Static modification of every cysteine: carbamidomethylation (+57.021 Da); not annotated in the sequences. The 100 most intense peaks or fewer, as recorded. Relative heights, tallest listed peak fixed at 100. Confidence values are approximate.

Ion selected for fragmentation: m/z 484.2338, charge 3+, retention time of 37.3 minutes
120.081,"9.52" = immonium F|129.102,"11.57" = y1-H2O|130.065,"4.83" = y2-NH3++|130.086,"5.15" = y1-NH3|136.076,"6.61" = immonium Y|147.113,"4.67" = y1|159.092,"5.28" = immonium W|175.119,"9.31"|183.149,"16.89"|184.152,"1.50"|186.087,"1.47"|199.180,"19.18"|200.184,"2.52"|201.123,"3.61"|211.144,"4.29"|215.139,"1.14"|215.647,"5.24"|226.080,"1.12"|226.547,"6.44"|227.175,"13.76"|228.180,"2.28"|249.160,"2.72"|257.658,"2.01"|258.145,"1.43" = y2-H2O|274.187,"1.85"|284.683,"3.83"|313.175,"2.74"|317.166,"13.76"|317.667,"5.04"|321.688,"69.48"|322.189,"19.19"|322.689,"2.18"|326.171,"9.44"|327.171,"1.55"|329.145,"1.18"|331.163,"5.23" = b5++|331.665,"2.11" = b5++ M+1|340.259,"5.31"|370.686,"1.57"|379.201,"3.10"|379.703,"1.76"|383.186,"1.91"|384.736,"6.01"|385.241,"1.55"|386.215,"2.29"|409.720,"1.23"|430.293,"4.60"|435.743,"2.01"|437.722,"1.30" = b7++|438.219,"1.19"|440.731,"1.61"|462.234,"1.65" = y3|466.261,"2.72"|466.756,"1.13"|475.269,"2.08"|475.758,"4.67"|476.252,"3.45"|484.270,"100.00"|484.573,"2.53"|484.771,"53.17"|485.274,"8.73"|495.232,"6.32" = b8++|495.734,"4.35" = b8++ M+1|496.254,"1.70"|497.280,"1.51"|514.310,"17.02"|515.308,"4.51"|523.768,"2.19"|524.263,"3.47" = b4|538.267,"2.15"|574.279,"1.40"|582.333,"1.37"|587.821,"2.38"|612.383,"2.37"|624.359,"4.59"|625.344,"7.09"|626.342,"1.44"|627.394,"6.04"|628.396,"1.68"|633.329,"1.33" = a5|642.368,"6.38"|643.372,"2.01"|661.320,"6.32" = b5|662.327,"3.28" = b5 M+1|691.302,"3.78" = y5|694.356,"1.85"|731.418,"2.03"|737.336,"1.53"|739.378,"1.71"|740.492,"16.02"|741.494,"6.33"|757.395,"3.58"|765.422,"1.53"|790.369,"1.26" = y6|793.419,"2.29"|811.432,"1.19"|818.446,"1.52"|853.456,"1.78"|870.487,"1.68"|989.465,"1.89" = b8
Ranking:
- YRGFHVNDWEK | 99%
Precursor error: +0.4 ppm
Share of listed intensity explained: 14%
Bond coverage: 6 of 10
Observed mass: 1449.680 Da
Residues whose order the peaks leave open: Y1-F4, W9-E10

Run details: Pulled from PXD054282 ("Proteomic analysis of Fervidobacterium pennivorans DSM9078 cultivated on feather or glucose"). Taxon: Fervidobacterium pennivorans DSM 9078. Recorded for this sample: strain: DSM 9078; genome: CP003260. The enzyme used for digestion was trypsin. Data were collected on Orbitrap Exploris 480.